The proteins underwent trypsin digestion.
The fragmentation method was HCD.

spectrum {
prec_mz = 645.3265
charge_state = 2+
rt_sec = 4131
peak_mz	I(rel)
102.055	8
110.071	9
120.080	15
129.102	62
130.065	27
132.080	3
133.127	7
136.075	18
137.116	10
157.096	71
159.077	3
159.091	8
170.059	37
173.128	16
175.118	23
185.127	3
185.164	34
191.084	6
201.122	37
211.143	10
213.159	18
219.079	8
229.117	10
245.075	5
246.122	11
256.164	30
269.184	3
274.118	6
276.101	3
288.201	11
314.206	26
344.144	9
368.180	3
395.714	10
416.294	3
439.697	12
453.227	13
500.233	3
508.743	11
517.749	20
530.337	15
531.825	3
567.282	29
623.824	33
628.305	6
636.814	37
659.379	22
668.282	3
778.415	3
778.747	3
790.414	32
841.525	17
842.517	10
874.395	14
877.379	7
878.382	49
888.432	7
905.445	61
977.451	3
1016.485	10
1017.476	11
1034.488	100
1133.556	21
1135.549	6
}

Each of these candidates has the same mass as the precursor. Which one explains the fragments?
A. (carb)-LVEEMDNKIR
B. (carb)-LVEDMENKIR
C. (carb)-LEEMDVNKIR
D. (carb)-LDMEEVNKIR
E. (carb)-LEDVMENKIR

Option B: (carb)-LVEDMENKIR.

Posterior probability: 99%
Peaks accounted for:
- y1, 175.118
- y2, 288.201
- y3, 416.294
- y4, 530.337
- y5, 659.379
- y6, 790.414
- y6^2, 395.714
- y7, 905.445
- y7^2, 453.227
- y8, 1034.488
- y8^2, 517.749
- y9, 1133.556
- y9^2, 567.282
- b1, 157.096
- b2, 256.164
- b4, 500.233
- y8-18, 1016.485
- y8-18^2, 508.743
- a1, 129.102
- prec-17^2, 636.814
- int VE-28, 201.122
- int VE, 229.117
- int ED, 245.075
- int VED, 344.144
- E immonium, 102.055